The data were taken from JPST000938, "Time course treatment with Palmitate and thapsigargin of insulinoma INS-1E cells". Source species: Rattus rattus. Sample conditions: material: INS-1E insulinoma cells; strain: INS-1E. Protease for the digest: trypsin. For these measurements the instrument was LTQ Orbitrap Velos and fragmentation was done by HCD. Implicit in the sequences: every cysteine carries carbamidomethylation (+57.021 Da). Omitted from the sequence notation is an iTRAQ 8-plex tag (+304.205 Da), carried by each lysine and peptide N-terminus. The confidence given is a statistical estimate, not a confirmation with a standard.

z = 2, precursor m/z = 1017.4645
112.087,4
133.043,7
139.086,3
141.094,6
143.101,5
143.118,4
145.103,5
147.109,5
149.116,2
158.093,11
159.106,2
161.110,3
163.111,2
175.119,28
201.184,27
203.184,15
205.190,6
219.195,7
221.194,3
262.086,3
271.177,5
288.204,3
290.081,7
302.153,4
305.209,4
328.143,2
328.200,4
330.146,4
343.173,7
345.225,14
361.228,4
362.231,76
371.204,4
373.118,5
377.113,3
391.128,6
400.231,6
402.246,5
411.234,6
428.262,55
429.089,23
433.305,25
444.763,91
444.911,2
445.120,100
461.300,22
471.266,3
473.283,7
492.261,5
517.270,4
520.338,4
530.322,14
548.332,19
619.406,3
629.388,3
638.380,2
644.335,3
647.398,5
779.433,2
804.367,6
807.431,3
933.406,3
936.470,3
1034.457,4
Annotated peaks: 112.09 = immonium R-17 | 133.04 = immonium C(cam) | 158.09 = y1-17 | 175.12 = y1 | 271.18 = y2-17 | 288.20 = y2 | 305.21 = whole tag | 328.20 = y3-17 | 345.23 = y3 | 362.23 = b1 | 373.12 = int CET-18 | 377.11 = int CTD | 391.13 = int CET | 428.26 = y4-64 | 433.31 = a2 | 461.30 = b2 | 492.26 = y4 | 520.34 = a3 | 530.32 = b3-18 | 548.33 = b3 | 619.41 = a4 | 629.39 = b4-18 | 644.34 = y6-64 | 647.40 = b4 | 779.43 = a5 | 804.37 = y7-64 | 807.43 = b5 | 933.41 = y8-64 | 936.47 = b6 | 1034.46 = y9-64
Possible peptides:
  GVSVCETECTDM[Oxidation]GLR (secure)
Mods: oxidation on M12 | Intensity explained: 48% | Backbone bonds with an ion: 10 of 14 | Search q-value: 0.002 | Neutral mass: 2032.914 Da